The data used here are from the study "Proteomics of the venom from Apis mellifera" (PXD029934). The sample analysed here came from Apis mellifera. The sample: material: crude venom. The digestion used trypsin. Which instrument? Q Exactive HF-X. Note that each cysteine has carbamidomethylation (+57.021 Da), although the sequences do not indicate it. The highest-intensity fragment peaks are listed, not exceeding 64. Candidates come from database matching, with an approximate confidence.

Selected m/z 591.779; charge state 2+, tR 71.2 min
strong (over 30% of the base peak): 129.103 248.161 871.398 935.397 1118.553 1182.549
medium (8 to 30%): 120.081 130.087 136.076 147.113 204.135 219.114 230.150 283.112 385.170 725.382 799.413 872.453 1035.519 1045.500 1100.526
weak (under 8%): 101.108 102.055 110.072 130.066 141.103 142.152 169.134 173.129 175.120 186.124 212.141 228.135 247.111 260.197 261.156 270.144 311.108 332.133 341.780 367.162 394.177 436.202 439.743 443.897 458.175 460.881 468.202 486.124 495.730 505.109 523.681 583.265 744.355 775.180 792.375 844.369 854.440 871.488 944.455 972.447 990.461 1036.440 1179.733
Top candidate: M(+15.99)YFNLIDTK + a sodium ion in place of a proton (+21.982 Da) (site open) (prob. 90%)
Precursor neutral mass: 1181.543 Da
Fragment assignments:
| m/z | ion |
|---|---|
| 101.108 | imm. K |
| 120.081 | imm. F |
| 129.103 | y1-H2O |
| 130.087 | y1-NH3 |
| 136.076 | imm. Y |
| 147.113 | y1 |
| 228.135 | NL internal |
| 230.150 | y2-H2O |
| 247.111 | b2-CH4SO |
| 248.161 | y2 |
| 283.112 | a2 |
| 311.108 | b2 |
| 367.162 | y3-H2O |
| 385.170 | y3 |
| 394.177 | b3-CH4SO |
| 458.175 | b3 |
| 583.265 | p-NH3 2+ |
| 725.382 | y6 |
| 854.440 | y7-H2O |
| 871.398 | b7-CH4SO |
| 872.453 | y7 |
| 935.397 | b7 |
| 972.447 | b8-CH4SO |
| 1035.519 | y8 |
| 1036.440 | b8 |
| 1182.549 | p |